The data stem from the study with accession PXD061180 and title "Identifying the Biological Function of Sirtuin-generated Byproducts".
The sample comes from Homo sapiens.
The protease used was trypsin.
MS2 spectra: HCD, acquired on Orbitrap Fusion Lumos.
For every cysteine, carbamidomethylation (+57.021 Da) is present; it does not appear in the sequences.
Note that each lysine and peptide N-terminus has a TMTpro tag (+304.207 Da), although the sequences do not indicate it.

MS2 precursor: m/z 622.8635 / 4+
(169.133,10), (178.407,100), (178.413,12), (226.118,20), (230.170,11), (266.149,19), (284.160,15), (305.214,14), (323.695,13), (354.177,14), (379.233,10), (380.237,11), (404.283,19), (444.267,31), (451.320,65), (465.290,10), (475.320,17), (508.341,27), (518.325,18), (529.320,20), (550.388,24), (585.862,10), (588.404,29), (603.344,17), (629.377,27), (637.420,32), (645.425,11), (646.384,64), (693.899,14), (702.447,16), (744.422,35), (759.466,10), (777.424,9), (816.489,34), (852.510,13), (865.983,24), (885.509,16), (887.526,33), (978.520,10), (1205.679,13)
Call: LGLGGNAPVSIPQQSQSVK
Probability correct: 99%
Modified residues: only the fixed ones | Formula: C97[13C]14H188N26[15N]4O33 | Calculated monoisotopic mass: 2487.4306 Da | Error: -2.3 ppm | Cleavages seen: 11 of 18 | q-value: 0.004 | Source protein: Activity-dependent neuroprotector homeobox protein (ADNP, Q9H2P0) | Protein positions: 349-367 | Residues whose order the peaks leave open: L1-G2, P8-I11, P12-Q14, S15-Q16
Peak annotations:
internal PVS-H2O: 266.149
internal PVS: 284.160
intact tag: 305.214
internal PQQ: 354.177
y1: 451.320
b2: 475.320
y2: 550.388
b3: 588.404
y8^2+: 603.344
y3: 637.420
b4: 645.425
b5: 702.447
y11-NH3^2+: 744.422
b6: 816.489
y5: 852.510
b7: 887.526
y8: 1205.679